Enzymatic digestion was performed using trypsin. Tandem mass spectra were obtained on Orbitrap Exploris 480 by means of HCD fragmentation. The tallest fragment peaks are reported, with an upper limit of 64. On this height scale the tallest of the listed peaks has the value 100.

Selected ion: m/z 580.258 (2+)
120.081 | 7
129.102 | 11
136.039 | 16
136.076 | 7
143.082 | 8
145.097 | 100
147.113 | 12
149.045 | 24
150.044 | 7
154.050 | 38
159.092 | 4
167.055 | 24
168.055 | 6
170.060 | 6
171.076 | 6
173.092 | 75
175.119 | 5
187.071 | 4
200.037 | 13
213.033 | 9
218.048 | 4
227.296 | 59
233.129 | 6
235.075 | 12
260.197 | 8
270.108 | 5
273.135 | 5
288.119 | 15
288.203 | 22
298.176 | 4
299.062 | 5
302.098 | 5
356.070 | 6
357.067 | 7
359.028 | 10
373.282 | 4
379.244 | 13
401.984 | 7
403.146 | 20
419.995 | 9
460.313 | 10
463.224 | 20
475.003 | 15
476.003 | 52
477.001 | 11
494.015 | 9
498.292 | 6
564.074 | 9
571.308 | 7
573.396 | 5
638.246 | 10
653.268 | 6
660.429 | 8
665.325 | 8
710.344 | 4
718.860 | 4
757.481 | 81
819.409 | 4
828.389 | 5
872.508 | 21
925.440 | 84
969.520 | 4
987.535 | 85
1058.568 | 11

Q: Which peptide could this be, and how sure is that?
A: SM[Oxidation]PYDFDIR
How sure: 99%

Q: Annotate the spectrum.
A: 120.081 -> immonium F, 136.076 -> immonium Y, 171.076 -> b2-CH4SO, 175.119 -> y1, 235.075 -> b2, 288.203 -> y2, 463.224 -> y7++, 665.325 -> y5, 828.389 -> y6, 925.440 -> y7

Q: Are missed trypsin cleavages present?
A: Missed cleavages: none.